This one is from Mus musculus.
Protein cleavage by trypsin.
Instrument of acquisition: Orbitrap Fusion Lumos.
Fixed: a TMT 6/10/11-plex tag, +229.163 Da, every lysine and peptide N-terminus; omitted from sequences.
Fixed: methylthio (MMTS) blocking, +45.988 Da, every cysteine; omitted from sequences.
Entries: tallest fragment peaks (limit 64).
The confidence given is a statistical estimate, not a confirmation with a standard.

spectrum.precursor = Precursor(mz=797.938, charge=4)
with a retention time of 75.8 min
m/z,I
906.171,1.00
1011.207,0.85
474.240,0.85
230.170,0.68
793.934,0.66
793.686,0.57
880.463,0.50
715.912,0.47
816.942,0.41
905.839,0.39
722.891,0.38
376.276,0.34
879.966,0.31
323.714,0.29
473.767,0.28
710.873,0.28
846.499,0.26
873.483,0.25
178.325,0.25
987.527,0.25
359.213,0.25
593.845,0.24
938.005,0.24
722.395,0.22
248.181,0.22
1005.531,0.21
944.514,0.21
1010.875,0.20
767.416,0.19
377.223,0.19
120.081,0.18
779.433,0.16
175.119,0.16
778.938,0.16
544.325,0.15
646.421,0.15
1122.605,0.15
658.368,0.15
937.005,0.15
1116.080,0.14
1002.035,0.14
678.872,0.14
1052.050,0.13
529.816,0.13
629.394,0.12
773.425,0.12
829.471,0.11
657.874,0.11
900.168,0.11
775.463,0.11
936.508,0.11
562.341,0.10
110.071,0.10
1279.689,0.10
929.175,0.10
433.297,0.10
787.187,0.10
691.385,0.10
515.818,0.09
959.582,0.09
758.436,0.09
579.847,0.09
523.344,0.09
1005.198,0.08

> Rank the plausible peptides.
{"EN(+0.98)KNLQQEISDLTEQIAEGGKR": "good, 95%"}

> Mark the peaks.
y1 (175.119) | y4 (646.421) | y4 2+ (323.714) | y5 (775.463) | y6 (846.499) | y7 (959.582) | y8 2+ (544.325) | y11 2+ (715.912) | y12 2+ (773.425) | y13 2+ (816.942) | y14 2+ (873.483) | y15 2+ (938.005) | y16 2+ (1002.035) | y18 2+ (1122.605) | y20 3+ (905.839) | b1 (359.213) | b2 (474.240) | b5 2+ (529.816) | b6 2+ (593.845) | b7 2+ (657.874) | b8 2+ (722.395) | b9 2+ (778.938) | b11 2+ (879.966) | b12 2+ (936.508) | y4-NH3 (629.394) | y5-NH3 (758.436) | y6-NH3 (829.471) | precursor-NH3 4+ (793.686) | whole tag (230.170) | b8 2+ iso1 (722.891) | precursor-NH3 4+ iso1 (793.934) | b11 2+ iso1 (880.463) | y20 3+ iso1 (906.171) | b12 2+ iso1 (937.005)